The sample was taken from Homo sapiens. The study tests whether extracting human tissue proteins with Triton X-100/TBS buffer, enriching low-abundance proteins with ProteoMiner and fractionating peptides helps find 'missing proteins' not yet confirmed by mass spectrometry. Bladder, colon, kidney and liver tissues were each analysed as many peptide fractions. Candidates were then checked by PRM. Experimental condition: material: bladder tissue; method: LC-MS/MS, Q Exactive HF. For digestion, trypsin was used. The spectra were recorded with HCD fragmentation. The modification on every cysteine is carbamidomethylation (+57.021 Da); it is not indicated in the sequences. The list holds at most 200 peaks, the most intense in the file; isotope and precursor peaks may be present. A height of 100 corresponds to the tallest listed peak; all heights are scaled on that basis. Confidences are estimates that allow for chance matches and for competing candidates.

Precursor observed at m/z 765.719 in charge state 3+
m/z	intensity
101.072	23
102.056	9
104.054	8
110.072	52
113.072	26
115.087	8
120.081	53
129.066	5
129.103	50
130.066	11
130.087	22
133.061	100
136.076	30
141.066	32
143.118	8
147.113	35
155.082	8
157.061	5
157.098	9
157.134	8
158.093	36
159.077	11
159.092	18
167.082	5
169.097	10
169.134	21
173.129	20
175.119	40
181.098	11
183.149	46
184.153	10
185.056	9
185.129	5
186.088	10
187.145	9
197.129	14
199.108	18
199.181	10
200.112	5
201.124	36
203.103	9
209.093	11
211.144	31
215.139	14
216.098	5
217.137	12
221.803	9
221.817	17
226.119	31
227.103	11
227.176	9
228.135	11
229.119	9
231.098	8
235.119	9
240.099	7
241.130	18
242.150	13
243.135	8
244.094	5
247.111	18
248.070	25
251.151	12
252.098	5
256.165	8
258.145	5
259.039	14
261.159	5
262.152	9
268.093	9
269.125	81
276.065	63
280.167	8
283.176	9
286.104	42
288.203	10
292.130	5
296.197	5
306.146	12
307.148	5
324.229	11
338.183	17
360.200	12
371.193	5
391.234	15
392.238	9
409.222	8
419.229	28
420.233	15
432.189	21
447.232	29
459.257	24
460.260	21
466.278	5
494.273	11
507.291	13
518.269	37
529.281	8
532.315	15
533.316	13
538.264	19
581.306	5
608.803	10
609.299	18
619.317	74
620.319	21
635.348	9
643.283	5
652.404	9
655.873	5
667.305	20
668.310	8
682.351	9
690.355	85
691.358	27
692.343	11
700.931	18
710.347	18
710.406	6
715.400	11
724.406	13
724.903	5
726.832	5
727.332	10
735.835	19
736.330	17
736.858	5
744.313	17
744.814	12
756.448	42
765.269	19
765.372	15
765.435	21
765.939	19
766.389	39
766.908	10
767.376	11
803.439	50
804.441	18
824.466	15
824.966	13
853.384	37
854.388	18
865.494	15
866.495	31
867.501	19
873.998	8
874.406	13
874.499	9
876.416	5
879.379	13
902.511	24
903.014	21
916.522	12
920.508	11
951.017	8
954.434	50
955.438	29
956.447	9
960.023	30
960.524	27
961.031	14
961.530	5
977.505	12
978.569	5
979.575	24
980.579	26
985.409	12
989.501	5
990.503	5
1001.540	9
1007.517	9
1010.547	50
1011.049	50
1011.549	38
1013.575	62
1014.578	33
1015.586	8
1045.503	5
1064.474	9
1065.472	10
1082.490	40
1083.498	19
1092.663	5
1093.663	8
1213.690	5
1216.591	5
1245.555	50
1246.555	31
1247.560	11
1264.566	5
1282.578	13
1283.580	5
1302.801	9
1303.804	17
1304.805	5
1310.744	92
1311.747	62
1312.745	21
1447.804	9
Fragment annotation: 175.119: y1 +R; 360.200: y3 +GQ; 447.232: y4 +S; 518.269: y5 +A; 619.317: y6 +T; 690.355: y7 +A; 803.439: y8 +L; 916.522: y9 +L; 1013.575: y10 +P; 507.291: y10++; 1213.690: y12 +SL; 1310.744: y13 +P; 655.873: y13++; 1447.804: y14 +H; 724.406: y14++; 824.466: y16++ +SL; 873.998: y17++ +V; 902.511: y18++ +G; 960.023: y19++ +N(deam); 1010.547: y20++ +T; 276.065: b2 +DC; 985.409: b9; 1282.578: b12 +PSL; 158.093: y1-NH3; 715.400: y14-H2O++; 951.017: y19-H2O++; 1001.540: y20-H2O++; 1264.566: b12-H2O; 248.070: a2; 216.098: internal-ASG; 324.229: internal-LPL; 338.183: internal-SLH; 101.072: imm. Q; 110.072: imm. H; 620.319: y6 13C; 691.358: y7 13C; 724.903: y14++ 13C; 804.441: y8 13C; 824.966: y16++ 13C; 874.499: y17++ 13C; 903.014: y18++ 13C; 960.524: y19++ 13C; 961.031: y19++ 13C2; 961.530: y19++ 13C3; 1011.049: y20++ 13C; 1011.549: y20++ 13C2; 1014.578: y10 13C; 1015.586: y10 13C2; 1283.580: b12 13C; 1311.747: y13 13C; 1312.745: y13 13C2
First choice: DCTN(deam)GVSLHPSLPLLATASGQR
Certainty: very high, 99%
Lower-ranked matches: none close
Chemical formula: C96H159N29O34S; Cleavages seen: 17 of 21; Species: Homo sapiens